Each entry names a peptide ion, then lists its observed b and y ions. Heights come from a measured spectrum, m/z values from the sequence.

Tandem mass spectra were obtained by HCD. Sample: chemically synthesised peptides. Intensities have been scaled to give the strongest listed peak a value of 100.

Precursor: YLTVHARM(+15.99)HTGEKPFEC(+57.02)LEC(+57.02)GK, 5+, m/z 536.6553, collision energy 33
147.113/81 (y1)|204.134/37 (y2)|277.155/31 (b2)|364.165/66 (y3)|423.199/15 (y10+++)
493.208/48 (y4)|570.247/34 (y9++)|606.292/64 (y5)|613.809/77 (b10++)|642.319/42 (b11++)
689.313/52 (y17+++)|735.000/100 (y18+++)|766.322/47 (y6)|895.365/26 (y7)|1139.486/32 (y9)

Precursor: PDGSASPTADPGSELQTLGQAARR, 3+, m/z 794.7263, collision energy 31
175.119/3 (y1)|213.087/10 (b2)|270.108/10 (b3)|329.691/1 (y6++)|357.140/8 (b4)
428.178/4 (b5)|473.294/1 (y4)|515.210/8 (b6)|557.328/2 (y10++)|612.262/1 (b7)
621.849/1 (y11++)|658.374/1 (y6)|665.365/1 (y12++)|693.876/1 (y13++)|713.310/1 (b8)
742.402/100 (y14++)|784.347/1 (b9)|799.916/3 (y15++)|835.434/2 (y16++)|885.958/3 (y17++)
899.374/3 (b10)|934.485/38 (y18++)|978.001/15 (y19++)|1013.519/6 (y20++)|1057.035/2 (y21++)
1085.546/5 (y22++)|1143.059/4 (y23++)|1483.798/1 (y14)

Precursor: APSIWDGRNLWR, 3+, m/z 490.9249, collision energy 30
169.097/7 (b2)|175.119/5 (y1)|256.129/3 (b3)|361.198/1 (y2)|369.213/1 (b4)
401.228/38 (y6++)|458.741/5 (y7++)|474.282/1 (y3)|551.781/31 (y8++)|588.325/1 (y4)
608.323/25 (y9++)|651.839/100 (y10++)|700.365/16 (y11++)|801.448/1 (y6)

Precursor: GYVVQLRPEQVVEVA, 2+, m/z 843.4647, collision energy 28
189.123/31 (y2)|221.092/26 (b2)|318.166/13 (y3)|320.160/61 (b3)|417.234/4 (y4)
419.229/22 (b4)|516.303/2 (y5)|521.788/1 (b9++)|547.287/8 (b5)|585.817/48 (b10++)
635.351/100 (b11++)|644.361/1 (y6)|660.372/13 (b6)|684.885/33 (b12++)|749.407/32 (b13++)
798.941/4 (b14++)|816.473/55 (b7)|870.457/5 (y8)|1026.558/10 (y9)|1042.568/8 (b9)
1139.642/6 (y10)|1170.627/24 (b10)|1267.700/8 (y11)|1269.695/35 (b11)|1366.769/4 (y12)
1368.763/32 (b12)|1497.806/24 (b13)

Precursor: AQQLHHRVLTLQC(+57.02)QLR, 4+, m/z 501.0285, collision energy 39
175.119/54 (y1)|200.103/21 (b2)|288.203/34 (y2)|288.650/3 (y4++)|328.162/22 (b3)
358.185/2 (b6++)|416.262/38 (y3)|436.236/43 (b7++)|441.246/7 (b4)|475.270/5 (y11+++)
485.770/32 (b8++)|542.312/37 (b9++)|576.292/100 (y4)|578.305/18 (b5)|592.836/34 (b10++)
649.378/10 (b11++)|704.351/24 (y5)|712.401/6 (y11++)|713.407/10 (b12++)|715.363/6 (b6)
780.931/4 (y12++)|817.435/5 (y6)|871.465/2 (b7)|918.483/3 (y7)

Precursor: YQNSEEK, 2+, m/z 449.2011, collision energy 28
147.113/13 (y1)|276.155/15 (y2)|292.129/31 (b2)|367.669/4 (y6++)|405.198/3 (y3)
406.172/2 (b3)|492.230/12 (y4)|606.273/100 (y5)|734.332/32 (y6)

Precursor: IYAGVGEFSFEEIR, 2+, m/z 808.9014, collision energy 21
175.119/6 (y1)|277.155/31 (b2)|288.203/5 (y2)|348.192/17 (b3)|405.213/11 (b4)
417.246/4 (y3)|504.282/34 (b5)|546.288/6 (y4)|561.303/5 (b6)|606.798/2 (y10++)
635.309/6 (y11++)|670.828/55 (y12++)|690.346/8 (b7)|693.357/8 (y5)|752.359/18 (y13++)
780.389/24 (y6)|837.414/6 (b8)|924.446/2 (b9)|927.457/23 (y7)|1056.500/16 (y8)
1071.515/6 (b10)|1113.521/100 (y9)|1200.557/2 (b11)|1212.589/11 (y10)|1269.611/32 (y11)
1329.600/3 (b12)|1340.648/34 (y12)

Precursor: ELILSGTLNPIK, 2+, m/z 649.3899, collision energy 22
147.113/6 (y1)|243.134/53 (b2)|260.197/1 (y2)|356.218/51 (b3)|357.250/16 (y3)
469.302/15 (b4)|471.293/13 (y4)|471.785/10 (y9++)|528.327/19 (y10++)|556.334/10 (b5)
584.377/7 (y5)|584.869/1 (y11++)|613.356/2 (b6)|685.424/9 (y6)|714.403/3 (b7)
742.446/56 (y7)|827.487/3 (b8)|829.478/100 (y8)|941.530/4 (b9)|942.562/75 (y9)
1055.646/23 (y10)|1151.667/2 (b11)

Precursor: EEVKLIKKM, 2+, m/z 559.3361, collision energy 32
150.058/23 (y1)|259.092/96 (b2)|278.153/100 (y2)|358.161/16 (b3)|380.759/16 (y6++)
406.248/50 (y3)|430.294/46 (y7++)|484.811/91 (b8++)|486.256/13 (b4)|494.815/13 (y8++)
519.332/26 (y4)|599.340/51 (b5)|632.416/45 (y5)|712.424/44 (b6)|760.511/52 (y6)
840.519/17 (b7)|859.580/34 (y7)|968.614/9 (b8)|988.622/4 (y8)